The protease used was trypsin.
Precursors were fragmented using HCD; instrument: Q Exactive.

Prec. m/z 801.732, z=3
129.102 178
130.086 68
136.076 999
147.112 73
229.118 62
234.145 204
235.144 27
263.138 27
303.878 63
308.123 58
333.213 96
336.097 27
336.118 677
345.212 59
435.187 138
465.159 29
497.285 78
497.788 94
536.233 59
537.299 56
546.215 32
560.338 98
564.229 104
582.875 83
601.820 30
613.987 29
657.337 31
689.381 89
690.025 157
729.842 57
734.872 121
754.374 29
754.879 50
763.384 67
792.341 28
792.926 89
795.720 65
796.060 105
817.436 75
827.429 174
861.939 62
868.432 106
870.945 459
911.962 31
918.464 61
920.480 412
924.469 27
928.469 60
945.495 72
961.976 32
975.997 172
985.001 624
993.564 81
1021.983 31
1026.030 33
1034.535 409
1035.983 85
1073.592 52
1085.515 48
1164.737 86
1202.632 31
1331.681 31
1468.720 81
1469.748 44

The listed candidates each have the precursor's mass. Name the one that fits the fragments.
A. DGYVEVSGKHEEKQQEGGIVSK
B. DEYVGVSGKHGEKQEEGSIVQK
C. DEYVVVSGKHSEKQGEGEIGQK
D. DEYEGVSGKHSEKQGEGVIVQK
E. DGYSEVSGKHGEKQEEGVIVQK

Option A, DGYVEVSGKHEEKQQEGGIVSK. Matches among the b and y ions: 24 for A, 8 for B, 1 for C, 1 for D and 3 for E.

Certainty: 99%
What each peak is:
129.10  y1-H2O
130.09  y1-NH3
136.08  immonium Y
147.11  y1
229.12  int(VE)
234.15  y2
235.14  int(YV-CO)
263.14  int(YV)
308.12  a3
333.21  y3
336.12  b3
435.19  b4
536.23  a5
537.30  y10(2+)
546.22  b5-H2O
560.34  y6
564.23  b5
601.82  y11(2+)
657.34  y12-H2O(2+)
689.38  y7
690.03  y19(3+)
729.84  b13(2+)
734.87  y13(2+)
763.38  y21(3+)
795.72  prec-H2O(3+)
796.06  prec-NH3(3+)
817.44  y8
827.43  y15(2+)
861.94  y16-H2O(2+)
870.95  y16(2+)
911.96  y17-NH3(2+)
920.48  y17(2+)
928.47  y9-NH3
945.50  y9
976.00  y18-H2O(2+)
985.00  y18(2+)
1026.03  y19-NH3(2+)
1034.54  y19(2+)
1035.98  b19(2+)
1073.59  y10
1085.52  b20(2+)
1202.63  y11
1331.68  y12